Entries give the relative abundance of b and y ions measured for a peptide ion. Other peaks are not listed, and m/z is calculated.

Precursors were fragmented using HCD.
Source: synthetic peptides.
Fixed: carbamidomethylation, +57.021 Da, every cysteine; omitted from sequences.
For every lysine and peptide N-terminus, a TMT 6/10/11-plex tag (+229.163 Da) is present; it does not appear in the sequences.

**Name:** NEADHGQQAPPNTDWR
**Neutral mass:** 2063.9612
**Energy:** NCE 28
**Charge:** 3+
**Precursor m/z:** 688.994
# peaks
175.119,3 "y1";
361.198,63 "y2";
394.688,2 "y6++";
398.693,13 "b5++";
427.204,13 "b6++";
443.214,32 "y7++";
473.256,3 "b2";
491.233,45 "b7++";
544.293,2 "b3";
555.262,81 "b8++";
577.273,5 "y4";
590.781,100 "b9++";
639.307,5 "b10++";
659.320,19 "b4";
703.832,5 "y12++";
744.855,2 "b12++";
788.369,13 "y6";
795.379,2 "b13++";
796.379,14 "b5";
796.864,2 "y14++";
852.892,28 "b14++";
853.400,24 "b6";
885.421,87 "y7";
945.932,1 "b15++";
956.458,23 "y8";
981.459,4 "b7";
1084.517,10 "y9";
1109.517,4 "b8";
1180.554,15 "b9";
1212.576,1 "y10";
1269.597,4 "y11"
$$$$

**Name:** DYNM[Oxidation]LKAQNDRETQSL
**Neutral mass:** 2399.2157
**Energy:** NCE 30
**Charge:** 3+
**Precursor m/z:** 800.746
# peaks
219.134,25 "y2";
345.197,100 "b1";
620.344,50 "b6++";
733.384,100 "y6";
834.427,50 "b10++";
1091.552,75 "b14++"
$$$$

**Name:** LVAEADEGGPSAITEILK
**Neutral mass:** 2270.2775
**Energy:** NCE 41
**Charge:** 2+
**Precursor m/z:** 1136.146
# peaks
343.254,100 "b1";
376.276,58 "y1";
442.323,70 "b2";
489.360,36 "y2";
513.360,40 "b3";
602.444,20 "y3";
642.402,49 "b4";
713.440,19 "b5";
731.486,11 "y4";
828.466,49 "b6";
832.534,17 "y5";
945.618,6 "y6";
957.509,16 "b7";
1014.531,15 "b8";
1016.655,3 "y7";
1071.552,19 "b9";
1200.740,3 "y9";
1255.637,6 "b11";
1314.783,2 "y11";
1326.674,3 "b12"
$$$$

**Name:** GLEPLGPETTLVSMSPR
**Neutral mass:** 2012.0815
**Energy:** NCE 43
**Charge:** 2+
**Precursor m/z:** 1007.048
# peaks
175.119,14 "y1";
272.172,27 "y2";
287.192,92 "b1";
359.204,11 "y3";
400.276,73 "b2";
490.244,8 "y4";
529.318,100 "b3";
577.276,17 "y5";
626.371,25 "b4";
676.345,9 "y6";
739.455,27 "b5";
789.429,8 "y7";
796.477,34 "b6";
890.476,8 "y8";
991.524,13 "y9";
1022.572,5 "b8";
1120.567,2 "y10";
1123.620,2 "b9";
1217.620,10 "y11";
1224.667,3 "b10";
1274.641,17 "y12";
1337.751,2 "b11";
1387.725,3 "y13";
1484.778,25 "y14";
1613.820,2 "y15"
$$$$

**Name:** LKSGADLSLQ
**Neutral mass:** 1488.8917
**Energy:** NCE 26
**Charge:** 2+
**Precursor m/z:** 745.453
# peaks
147.076,20 "y1";
260.160,11 "y2";
343.254,4 "b1";
347.193,2 "y3";
458.305,3 "b5++";
460.277,2 "y4";
515.818,87 "b6++";
572.361,32 "b7++";
615.877,100 "b8++";
672.419,100 "b9++";
700.512,3 "b2";
787.544,1 "b3";
915.603,2 "b5";
1030.630,7 "b6";
1143.714,7 "b7";
1147.652,3 "y9";
1230.746,10 "b8";
1343.830,8 "b9"
$$$$

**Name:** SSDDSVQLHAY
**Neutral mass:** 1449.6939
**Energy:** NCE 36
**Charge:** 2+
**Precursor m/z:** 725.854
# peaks
182.081,2 "y1";
253.118,2 "y2";
317.202,3 "b1";
390.177,16 "y3";
404.234,1 "b2";
503.261,2 "y4";
519.261,11 "b3";
599.799,7 "b9++";
634.288,32 "b4";
721.320,52 "b5";
820.389,51 "b6";
932.447,2 "y8";
948.447,100 "b7";
1061.531,44 "b8"
$$$$

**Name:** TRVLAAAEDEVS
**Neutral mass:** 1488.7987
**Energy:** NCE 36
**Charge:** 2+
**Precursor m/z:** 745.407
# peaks
106.050,1 "y1";
205.118,5 "y2";
421.276,4 "b6++";
456.795,6 "b7++";
487.319,1 "b2";
521.316,13 "b8++";
578.830,100 "b9++";
643.351,73 "b10++";
692.885,9 "b11++";
699.471,1 "b4";
770.509,2 "b5";
841.546,2 "b6";
912.583,2 "b7";
1041.625,2 "b8";
1156.652,10 "b9";
1285.695,8 "b10"
$$$$

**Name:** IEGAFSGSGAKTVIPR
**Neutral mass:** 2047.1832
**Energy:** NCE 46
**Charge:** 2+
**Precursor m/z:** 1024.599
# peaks
175.119,57 "y1";
272.172,78 "y2";
343.254,100 "b1";
385.256,16 "y3";
472.297,77 "b2";
484.324,19 "y4";
529.318,75 "b3";
585.372,11 "y5";
600.355,54 "b4";
732.417,20 "b11++";
747.424,19 "b5";
782.940,12 "b12++";
834.456,10 "b6";
891.477,6 "b7";
942.630,3 "y6";
978.509,6 "b8";
1035.531,8 "b9";
1070.688,4 "y8";
1106.568,8 "b10";
1157.720,4 "y9";
1214.742,5 "y10";
1301.774,4 "y11";
1576.901,5 "y14"
$$$$

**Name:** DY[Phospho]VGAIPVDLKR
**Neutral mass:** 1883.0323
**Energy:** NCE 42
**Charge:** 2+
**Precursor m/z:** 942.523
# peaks
175.119,48 "y1";
345.197,94 "b1";
478.808,9 "y6++";
532.377,8 "y2";
535.350,1 "y7++";
588.227,47 "b2";
645.461,100 "y3";
687.295,20 "b3";
744.317,45 "b4";
760.488,9 "y4";
815.354,60 "b5";
859.556,2 "y5";
928.438,26 "b6";
956.609,46 "y6";
1069.693,7 "y7";
1140.730,4 "y8";
1197.752,11 "y9";
1239.586,4 "b9";
1296.820,4 "y10"
$$$$